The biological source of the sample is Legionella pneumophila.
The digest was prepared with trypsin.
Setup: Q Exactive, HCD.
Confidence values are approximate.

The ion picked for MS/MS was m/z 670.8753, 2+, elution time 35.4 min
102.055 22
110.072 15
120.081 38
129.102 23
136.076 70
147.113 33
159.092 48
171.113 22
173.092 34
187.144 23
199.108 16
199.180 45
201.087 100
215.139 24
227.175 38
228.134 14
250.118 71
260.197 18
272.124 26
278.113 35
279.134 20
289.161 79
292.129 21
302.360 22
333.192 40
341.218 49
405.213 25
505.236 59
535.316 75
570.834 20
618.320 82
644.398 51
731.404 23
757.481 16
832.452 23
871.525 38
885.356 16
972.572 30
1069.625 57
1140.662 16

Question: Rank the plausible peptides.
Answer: AEAPTNIAEAIIK
Probability correct: 0.99

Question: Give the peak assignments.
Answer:
mz,ion
102.055,immonium E
129.102,y1-18
147.113,y1
173.092,a2
201.087,b2
260.197,y2
272.124,b3
535.316,y10^2
570.834,y11^2
644.398,y6
757.481,y7
871.525,y8
972.572,y9
1069.625,y10
1140.662,y11